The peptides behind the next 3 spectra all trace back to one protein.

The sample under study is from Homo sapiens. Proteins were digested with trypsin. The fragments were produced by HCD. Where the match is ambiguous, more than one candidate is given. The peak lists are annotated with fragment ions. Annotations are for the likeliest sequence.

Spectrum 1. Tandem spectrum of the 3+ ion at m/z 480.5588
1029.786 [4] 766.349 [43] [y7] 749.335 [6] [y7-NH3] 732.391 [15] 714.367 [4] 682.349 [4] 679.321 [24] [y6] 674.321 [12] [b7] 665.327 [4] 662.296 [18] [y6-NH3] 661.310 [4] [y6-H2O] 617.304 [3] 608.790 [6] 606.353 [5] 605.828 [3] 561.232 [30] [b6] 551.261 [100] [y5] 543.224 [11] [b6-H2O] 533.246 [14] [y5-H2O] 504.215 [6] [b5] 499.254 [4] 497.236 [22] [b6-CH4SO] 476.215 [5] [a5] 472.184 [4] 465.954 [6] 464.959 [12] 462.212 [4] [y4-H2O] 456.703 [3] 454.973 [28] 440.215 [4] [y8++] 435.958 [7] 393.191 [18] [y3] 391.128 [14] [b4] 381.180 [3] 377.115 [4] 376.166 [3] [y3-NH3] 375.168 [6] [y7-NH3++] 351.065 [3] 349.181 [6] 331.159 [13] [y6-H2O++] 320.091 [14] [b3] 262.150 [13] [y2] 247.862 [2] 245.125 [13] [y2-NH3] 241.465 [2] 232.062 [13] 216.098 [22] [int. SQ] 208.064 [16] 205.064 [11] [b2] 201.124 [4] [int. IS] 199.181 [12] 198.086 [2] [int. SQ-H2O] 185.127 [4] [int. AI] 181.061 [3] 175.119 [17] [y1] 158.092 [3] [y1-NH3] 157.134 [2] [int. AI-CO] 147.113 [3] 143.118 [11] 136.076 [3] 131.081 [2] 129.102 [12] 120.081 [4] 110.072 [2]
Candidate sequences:
#1 M(ox)GDAIGISQASMSR (99%)

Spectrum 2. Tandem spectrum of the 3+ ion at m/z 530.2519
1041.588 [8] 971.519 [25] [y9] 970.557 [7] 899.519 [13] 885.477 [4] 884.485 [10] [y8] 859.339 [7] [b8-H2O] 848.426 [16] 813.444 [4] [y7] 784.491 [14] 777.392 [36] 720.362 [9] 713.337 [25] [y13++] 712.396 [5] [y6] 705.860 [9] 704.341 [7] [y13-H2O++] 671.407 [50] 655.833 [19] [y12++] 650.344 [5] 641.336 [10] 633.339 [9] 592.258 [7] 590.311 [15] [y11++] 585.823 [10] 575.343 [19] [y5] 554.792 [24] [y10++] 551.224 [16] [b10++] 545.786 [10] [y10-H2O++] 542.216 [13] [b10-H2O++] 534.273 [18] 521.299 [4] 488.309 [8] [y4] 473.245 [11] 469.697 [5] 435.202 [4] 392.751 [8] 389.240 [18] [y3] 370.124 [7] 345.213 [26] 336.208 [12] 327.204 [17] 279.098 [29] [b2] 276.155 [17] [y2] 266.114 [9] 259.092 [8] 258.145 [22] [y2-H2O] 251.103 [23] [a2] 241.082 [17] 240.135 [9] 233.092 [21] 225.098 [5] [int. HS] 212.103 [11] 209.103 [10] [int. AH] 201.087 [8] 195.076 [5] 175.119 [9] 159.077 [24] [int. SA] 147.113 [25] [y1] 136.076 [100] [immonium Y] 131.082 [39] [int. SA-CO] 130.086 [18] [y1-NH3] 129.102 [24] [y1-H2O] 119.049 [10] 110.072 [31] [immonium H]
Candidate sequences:
#1 YN(deam)MAHSATHSVIEK (99%)

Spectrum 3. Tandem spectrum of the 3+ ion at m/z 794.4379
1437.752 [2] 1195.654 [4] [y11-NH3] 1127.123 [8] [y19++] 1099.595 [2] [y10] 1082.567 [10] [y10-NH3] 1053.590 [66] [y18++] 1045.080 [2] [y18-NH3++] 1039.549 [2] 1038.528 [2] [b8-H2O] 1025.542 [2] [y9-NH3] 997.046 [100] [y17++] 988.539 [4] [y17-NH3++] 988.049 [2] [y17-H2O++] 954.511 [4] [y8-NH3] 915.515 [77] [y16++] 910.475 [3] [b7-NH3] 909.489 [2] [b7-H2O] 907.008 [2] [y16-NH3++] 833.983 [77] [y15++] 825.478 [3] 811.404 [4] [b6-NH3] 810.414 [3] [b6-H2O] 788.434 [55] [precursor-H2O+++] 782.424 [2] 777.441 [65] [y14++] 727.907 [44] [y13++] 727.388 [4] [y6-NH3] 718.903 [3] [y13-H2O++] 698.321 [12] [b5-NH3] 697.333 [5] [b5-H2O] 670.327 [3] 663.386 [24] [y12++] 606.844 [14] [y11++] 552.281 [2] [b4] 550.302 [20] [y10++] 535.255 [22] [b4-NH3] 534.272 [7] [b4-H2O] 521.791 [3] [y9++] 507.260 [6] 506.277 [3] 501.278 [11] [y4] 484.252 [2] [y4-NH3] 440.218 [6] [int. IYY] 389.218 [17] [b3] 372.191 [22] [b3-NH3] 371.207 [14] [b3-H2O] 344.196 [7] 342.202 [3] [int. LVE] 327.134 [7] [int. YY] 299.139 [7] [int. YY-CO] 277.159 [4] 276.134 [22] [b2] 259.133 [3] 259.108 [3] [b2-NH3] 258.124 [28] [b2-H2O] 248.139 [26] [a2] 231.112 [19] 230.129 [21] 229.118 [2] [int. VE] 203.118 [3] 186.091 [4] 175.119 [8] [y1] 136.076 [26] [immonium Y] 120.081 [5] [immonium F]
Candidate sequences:
#1 QFIYYLVELLGANLSRPTQR (99%)

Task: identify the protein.
Putative nuclease HARBI1 (HARBI1, Q96MB7).

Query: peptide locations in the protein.
QFIYYLVELLGANLSRPTQR (44-63), MGDAIGISQASMSR (89-102), YNMAHSATHSVIEK (249-262).

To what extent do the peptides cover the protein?
14%, that is 48 of 349 residues.